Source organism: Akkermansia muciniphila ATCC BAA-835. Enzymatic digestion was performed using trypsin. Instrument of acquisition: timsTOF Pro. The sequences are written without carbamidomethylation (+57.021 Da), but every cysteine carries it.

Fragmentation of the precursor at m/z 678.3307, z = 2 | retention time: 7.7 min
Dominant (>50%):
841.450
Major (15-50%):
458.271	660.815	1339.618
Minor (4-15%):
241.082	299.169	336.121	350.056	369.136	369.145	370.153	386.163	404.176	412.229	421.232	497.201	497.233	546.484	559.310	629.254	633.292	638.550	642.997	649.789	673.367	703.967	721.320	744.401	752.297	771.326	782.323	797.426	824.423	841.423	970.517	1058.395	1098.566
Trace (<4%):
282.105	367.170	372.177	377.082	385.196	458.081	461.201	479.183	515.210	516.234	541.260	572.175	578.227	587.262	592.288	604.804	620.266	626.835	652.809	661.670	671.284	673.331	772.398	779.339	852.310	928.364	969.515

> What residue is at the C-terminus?
Arginine, written R.

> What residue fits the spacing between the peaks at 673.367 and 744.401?
Difference 71.034, in line with alanine (A) (residue mass 71.037).

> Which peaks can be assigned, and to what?
- y4, 458.271
- y5 +T, 559.310
- y6 +N, 673.367
- y7 +A, 744.401
- y8 +P, 841.450
- y8(2+), 421.232
- y9 +Q, 969.515
- y10 +E, 1098.566
- b4, 515.210
- y8-NH3, 824.423
- y8-H2O(2+), 412.229
- y10-NH3(2+), 541.260
- y11-H2O(2+), 604.804
- b2-NH3, 241.082
- b3-H2O, 369.136
- b4-H2O, 497.201
- b7-H2O, 779.339

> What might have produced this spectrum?
EQEQPANTPVSR (99%)

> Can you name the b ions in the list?
b4.

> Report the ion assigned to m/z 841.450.
You are looking at y8 at m/z 841.450, which corresponds to the last 8 residues (PANTPVSR), charge 1+.

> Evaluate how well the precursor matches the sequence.
The theoretical m/z is 678.3311, which gives an error of -0.6 ppm.

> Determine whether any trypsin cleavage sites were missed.
No.